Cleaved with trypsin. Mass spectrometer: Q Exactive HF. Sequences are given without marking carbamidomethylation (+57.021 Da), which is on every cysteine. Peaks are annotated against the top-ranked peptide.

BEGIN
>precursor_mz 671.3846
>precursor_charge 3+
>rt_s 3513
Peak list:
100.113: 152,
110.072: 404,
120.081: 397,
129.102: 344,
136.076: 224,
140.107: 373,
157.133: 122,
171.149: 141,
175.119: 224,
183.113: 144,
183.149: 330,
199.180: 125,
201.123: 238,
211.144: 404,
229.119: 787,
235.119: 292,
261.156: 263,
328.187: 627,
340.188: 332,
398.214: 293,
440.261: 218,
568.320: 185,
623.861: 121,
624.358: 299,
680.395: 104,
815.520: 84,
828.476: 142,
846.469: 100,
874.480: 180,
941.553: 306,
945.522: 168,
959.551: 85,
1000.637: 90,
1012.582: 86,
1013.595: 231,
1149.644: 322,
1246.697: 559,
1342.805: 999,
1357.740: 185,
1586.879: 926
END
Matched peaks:
261.156  y_3
398.214  y_4
568.320  y_6
828.476  y_8
941.553  y_9
1012.582  y_10
1149.644  y_11
1246.697  y_12
623.861  y_12++
229.119  b_2
328.187  b_3
129.102  y_1-H2O
1357.740  y_13-H2O
201.123  a_2
183.149  internal-PI-CO
211.144  internal-PI
235.119  internal-PH
340.188  internal-PIE
110.072  imm(H)
120.081  imm(F)
Match: IDVVPIEPHALFLGIHGGK
How sure: 99%
Error: +3.2 ppm
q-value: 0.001
Order not shown by the fragments: I1-D2, V4-E7, F12-L13, G14-I15, G17-K19